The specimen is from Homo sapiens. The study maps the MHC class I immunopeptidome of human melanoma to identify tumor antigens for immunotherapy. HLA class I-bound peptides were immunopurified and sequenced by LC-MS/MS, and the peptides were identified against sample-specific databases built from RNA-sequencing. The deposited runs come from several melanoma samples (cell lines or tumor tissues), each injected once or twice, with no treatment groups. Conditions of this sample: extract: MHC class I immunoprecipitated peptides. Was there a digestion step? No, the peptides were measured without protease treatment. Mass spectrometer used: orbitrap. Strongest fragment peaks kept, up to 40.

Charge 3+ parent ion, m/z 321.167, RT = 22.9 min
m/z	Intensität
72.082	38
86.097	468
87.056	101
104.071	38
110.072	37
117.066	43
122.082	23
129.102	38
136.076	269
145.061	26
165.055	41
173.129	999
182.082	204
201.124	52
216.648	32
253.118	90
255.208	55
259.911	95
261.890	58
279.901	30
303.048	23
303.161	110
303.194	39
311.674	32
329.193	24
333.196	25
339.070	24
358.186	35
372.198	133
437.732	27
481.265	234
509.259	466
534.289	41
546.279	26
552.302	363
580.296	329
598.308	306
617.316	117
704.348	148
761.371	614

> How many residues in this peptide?
Number of residues: 9.

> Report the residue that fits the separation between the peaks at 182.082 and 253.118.
The observed gap, 71.036, agrees with the residue mass of alanine (A), 71.037.

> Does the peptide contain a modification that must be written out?
Modifications to report: none.

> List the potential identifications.
SLGSARHAY, 0.99

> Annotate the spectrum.
173.129 a2
761.371 y7
86.097 immonium L/I
136.076 immonium Y
182.082 y1
704.348 y6
372.198 internal-GSAR
617.316 y5
253.118 y2
201.124 b2
117.066 internal-GS-CO
110.072 immonium H
437.732 y8^2
145.061 internal-GS
546.279 y4